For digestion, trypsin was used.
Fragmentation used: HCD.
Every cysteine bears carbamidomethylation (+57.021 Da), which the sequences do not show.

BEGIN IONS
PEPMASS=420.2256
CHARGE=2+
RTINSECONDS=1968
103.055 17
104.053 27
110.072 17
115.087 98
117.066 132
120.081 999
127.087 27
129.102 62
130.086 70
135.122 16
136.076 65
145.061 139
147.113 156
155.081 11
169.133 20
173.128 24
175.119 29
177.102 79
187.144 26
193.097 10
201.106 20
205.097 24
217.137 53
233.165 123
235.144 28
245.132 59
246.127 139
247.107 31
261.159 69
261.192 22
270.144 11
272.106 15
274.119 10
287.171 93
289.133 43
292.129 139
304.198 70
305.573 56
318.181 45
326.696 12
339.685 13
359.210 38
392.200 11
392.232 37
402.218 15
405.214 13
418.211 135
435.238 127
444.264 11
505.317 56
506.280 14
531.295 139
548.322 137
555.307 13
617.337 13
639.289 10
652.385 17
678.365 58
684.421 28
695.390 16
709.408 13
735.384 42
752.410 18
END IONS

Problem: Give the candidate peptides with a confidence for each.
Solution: SGFLMR(cit)K - 0.90

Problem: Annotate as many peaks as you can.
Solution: y1 147.113, y2 304.198, y3 435.238, y4 548.322, y5 695.390, y6 752.410, b2 145.061, b3 292.129, b4 405.214, y1-18 129.102, y1-17 130.086, y2-17 287.171, y3-17 418.211, y4-17 531.295, y5-17 678.365, y5-17^2 339.685, y6-17 735.384, b3-18 274.119, a2 117.066, internal GF-28 177.102, internal GF 205.097, internal LM-28 217.137, internal FL-28 233.165, internal LM 245.132, internal FL 261.159, internal MR(cit) 289.133, internal GFL 318.181, internal FLM 392.200, internal LMR(cit) 402.218, M immonium 104.053, F immonium 120.081